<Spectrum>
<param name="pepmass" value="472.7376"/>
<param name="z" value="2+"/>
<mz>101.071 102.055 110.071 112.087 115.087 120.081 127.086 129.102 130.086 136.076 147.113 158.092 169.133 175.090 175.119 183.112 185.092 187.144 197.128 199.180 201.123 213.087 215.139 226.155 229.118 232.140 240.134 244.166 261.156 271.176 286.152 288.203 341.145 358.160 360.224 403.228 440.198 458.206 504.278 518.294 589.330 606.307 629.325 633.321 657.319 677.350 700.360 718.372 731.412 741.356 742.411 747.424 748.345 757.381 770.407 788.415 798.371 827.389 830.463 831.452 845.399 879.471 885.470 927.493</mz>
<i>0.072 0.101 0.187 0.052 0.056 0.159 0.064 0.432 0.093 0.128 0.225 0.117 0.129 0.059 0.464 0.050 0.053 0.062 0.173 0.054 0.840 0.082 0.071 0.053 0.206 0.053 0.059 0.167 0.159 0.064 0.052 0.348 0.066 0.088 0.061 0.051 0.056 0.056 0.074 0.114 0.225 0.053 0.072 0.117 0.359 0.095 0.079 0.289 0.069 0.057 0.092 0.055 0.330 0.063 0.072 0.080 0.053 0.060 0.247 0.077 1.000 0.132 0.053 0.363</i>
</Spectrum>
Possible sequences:
1. VPDETLDR [almost certain]
Molecular formula: C39H65N11O16
Calculated monoisotopic mass: 943.4611 Da
Error: -0.5 ppm
Cleavages seen: 6 of 7
Order taken from the database: L6-D7
Marked peaks:
102.055  E immonium
112.087  R-NH3 immonium
158.092  y1-NH3
169.133  a2
175.119  y1
197.128  b2
403.228  y3
504.278  y4
633.321  y5
748.345  y6
827.389  y7-H2O
845.399  y7

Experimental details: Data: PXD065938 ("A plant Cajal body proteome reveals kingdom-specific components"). Biological source: Nicotiana benthamiana. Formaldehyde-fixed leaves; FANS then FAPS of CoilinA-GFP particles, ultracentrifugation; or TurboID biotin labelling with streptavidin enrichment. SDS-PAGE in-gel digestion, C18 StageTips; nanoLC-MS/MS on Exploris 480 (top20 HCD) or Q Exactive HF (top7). The sample: material: leaf nuclear fractions and isolated Cajal bodies; extract: fluorescence-activated sorted nuclei and particles, crosslink reversed; method: label-free, Orbitrap Exploris 480, top20 HCD; pooled peak list. Digestion: trypsin. Fragments with a clear isotope pattern were recalculated as singly charged ions.